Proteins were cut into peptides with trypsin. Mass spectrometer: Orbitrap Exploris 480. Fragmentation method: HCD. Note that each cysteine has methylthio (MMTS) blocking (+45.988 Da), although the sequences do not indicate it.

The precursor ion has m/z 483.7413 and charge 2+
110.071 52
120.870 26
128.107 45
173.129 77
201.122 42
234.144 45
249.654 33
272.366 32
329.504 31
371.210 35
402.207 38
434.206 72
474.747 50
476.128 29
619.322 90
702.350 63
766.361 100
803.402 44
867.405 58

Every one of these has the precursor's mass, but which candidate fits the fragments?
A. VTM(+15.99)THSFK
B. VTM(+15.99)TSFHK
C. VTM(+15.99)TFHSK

Candidate C. Matching the b and y ions to the spectrum gives 5 for A, 5 for B and 7 for C.

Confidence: very strong, 99%
Labelled peaks:
H immonium: 110.071
a2: 173.129
b2: 201.122
y2: 234.144
y3: 371.210
y7-64^2: 402.207
y7^2: 434.206
y5: 619.322
y6: 766.361
y7-64: 803.402
y7: 867.405